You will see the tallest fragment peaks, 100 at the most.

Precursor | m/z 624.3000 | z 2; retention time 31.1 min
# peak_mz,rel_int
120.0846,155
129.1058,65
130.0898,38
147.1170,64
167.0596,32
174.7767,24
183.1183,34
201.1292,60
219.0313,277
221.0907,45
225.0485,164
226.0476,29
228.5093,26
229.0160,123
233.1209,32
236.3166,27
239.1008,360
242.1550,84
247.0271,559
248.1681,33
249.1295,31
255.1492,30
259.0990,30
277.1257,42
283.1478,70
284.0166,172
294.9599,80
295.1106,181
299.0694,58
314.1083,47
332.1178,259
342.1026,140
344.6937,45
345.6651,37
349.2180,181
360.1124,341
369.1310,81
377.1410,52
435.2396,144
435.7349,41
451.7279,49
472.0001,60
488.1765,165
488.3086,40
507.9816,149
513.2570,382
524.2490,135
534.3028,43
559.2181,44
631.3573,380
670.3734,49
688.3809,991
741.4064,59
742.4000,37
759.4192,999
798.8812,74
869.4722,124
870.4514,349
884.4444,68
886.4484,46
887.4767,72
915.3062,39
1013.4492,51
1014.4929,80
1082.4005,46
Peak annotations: nothing assigned
Top candidate: C[Carbamidomethyl]SLQAGPGQTTK 60%

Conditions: The sample is from Homo sapiens. The peptides result from digestion with trypsin. Fragmentation: HCD.